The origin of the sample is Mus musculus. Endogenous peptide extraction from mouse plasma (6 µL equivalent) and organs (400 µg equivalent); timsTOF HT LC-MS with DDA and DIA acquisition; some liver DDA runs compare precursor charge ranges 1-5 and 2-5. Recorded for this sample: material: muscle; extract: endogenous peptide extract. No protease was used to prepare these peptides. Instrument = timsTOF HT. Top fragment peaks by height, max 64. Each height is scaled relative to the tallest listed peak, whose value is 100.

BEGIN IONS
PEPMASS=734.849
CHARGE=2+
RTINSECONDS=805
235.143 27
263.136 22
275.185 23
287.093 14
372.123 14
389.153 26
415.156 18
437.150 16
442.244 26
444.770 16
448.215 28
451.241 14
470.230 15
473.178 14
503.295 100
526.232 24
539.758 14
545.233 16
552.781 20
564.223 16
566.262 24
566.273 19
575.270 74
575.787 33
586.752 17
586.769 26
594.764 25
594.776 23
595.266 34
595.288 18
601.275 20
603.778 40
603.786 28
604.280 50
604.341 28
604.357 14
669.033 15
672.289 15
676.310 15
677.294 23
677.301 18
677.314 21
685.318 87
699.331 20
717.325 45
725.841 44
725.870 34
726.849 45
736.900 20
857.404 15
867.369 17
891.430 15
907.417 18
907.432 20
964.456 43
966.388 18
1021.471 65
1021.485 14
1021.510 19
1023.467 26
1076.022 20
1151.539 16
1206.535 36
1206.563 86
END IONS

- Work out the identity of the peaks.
  235.143 = a2, 263.136 = b2, 448.215 = b4, 503.295 = y4, 545.233 = b6-NH3, 566.262 = y11-H2O^2, 575.270 = y11^2, 594.776 = y12-H2O^2, 595.266 = y12-NH3^2, 601.275 = b7-H2O, 603.778 = y12^2, 604.280 = y12^2 iso1, 604.341 = y5, 676.310 = b13^2, 685.318 = y13^2, 725.841 = prec-H2O^2, 907.432 = y8, 964.456 = y9, 966.388 = b10, 1021.471 = y10, 1206.563 = y12

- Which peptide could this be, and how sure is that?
  VYGQGGGDMTQTRV
Assignment confidence: 99%